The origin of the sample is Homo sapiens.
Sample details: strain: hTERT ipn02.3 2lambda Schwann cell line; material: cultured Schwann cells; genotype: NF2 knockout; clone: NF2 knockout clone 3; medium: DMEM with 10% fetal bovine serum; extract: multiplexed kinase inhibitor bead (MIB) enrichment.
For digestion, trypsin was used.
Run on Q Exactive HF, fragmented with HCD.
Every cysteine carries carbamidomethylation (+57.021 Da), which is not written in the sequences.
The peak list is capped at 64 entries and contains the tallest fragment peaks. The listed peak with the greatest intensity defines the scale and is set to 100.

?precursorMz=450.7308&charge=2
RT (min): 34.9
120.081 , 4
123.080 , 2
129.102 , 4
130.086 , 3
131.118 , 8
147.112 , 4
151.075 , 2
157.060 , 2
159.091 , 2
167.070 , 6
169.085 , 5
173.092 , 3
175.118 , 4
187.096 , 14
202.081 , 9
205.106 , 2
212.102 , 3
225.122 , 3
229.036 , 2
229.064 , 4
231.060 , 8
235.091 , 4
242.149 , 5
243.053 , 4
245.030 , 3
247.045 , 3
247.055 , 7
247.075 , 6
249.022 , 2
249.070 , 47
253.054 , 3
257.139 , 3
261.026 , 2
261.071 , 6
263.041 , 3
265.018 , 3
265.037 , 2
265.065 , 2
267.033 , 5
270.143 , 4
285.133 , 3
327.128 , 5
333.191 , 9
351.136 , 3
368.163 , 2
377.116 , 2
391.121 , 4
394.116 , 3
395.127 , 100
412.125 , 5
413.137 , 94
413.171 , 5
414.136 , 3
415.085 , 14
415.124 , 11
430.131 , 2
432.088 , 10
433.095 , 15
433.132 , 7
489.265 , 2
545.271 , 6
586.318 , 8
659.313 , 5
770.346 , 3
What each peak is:
147.11: y1 +K
333.19: y2 +W
545.27: y4 +PD
659.31: y5 +N
242.15: b2 +LQ
129.10: y1-H2O
130.09: y1-NH3
770.35: y6-NH3
225.12: b2-NH3
159.09: imm. W
Best candidate: LQNPDWK [45%]